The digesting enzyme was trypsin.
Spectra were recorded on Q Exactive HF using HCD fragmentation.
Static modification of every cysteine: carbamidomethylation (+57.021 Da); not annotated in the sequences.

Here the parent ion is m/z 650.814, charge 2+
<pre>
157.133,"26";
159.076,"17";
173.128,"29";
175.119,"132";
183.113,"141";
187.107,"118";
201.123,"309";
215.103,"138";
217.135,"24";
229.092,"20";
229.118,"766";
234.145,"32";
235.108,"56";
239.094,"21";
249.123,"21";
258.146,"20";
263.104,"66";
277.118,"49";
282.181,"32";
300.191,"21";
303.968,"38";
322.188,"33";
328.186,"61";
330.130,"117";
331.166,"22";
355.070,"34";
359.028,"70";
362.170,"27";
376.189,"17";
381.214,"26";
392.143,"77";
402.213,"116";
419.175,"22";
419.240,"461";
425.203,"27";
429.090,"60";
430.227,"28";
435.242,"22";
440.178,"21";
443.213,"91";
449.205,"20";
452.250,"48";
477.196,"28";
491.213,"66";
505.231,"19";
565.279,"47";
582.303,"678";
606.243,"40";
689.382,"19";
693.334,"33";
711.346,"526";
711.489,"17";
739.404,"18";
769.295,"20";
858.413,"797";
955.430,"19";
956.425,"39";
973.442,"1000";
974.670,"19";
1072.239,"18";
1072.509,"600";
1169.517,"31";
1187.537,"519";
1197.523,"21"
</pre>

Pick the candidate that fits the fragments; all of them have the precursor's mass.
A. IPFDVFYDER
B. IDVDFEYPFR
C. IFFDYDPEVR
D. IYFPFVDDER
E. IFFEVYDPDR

Candidate B. Looking at matched b and y ions, we get 2 for A, 12 for B, 2 for C, 2 for D and 2 for E.

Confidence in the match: almost certain
Annotation:
175.119: y1+
187.107: DV-CO internal
201.123: a2+
215.103: DV internal
229.118: b2+
235.108: DF-CO internal
249.123: FE-CO internal
263.104: DF internal
277.118: FE internal
300.191: a3+
322.188: y2+
328.186: b3+
330.130: DVD internal
362.170: VDF internal
392.143: DFE internal
402.213: y3-NH3+
419.240: y3+
425.203: b4-H2O+
440.178: FEY internal
443.213: b4+
477.196: DVDF internal
491.213: VDFE internal
565.279: y4-NH3+
582.303: y4+
693.334: y5-H2O+
711.346: y5+
858.413: y6+
955.430: y7-H2O+
973.442: y7+
1072.509: y8+
1169.517: y9-H2O+
1187.537: y9+